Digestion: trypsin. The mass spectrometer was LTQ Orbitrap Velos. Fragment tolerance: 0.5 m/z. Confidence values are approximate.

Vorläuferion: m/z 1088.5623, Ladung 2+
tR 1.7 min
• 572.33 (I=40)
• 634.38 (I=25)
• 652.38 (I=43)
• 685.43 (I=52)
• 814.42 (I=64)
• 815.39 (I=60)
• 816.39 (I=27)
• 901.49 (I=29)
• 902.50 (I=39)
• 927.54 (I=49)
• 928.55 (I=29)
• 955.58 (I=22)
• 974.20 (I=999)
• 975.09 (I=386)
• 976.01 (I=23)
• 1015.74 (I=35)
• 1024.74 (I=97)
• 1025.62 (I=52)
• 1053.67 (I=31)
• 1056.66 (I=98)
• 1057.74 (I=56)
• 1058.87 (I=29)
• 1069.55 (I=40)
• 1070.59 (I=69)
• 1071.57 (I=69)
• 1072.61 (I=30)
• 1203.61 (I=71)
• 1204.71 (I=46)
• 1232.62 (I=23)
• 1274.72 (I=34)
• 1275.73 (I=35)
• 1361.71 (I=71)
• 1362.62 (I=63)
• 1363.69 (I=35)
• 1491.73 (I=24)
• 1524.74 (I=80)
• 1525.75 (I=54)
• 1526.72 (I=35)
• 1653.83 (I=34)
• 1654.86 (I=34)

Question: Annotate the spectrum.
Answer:
ion	m/z
y(5)	572.33
b(7)-H2O	634.38
b(7)	652.38
y(6)	685.43
y(7)	814.42
b(8)	815.39
b(8) M+1	816.39
b(9)	902.50
y(8)	927.54
y(8) M+1	928.55
b(10)-H2O	955.58
y(17)²⁺	974.20
y(18)²⁺	1024.74
y(9)	1056.66
y(9) M+1	1057.74
y(10)	1203.61
y(10) M+1	1204.71
y(11)	1274.72
y(12)	1361.71
b(13)	1362.62
b(13) M+1	1363.69
b(14)	1491.73
y(13)	1524.74
y(13) M+1	1525.75
y(14)	1653.83
y(14) M+1	1654.86

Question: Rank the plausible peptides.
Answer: GATPPVEYSAFELELNALVR (confidence 99%)

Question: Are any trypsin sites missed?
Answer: Missed cleavages: none.

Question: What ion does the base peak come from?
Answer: m/z 974.20 is identified as y(17)²⁺, representing the last 17 residues (PPVEYSAFELELNALVR), charge 2+.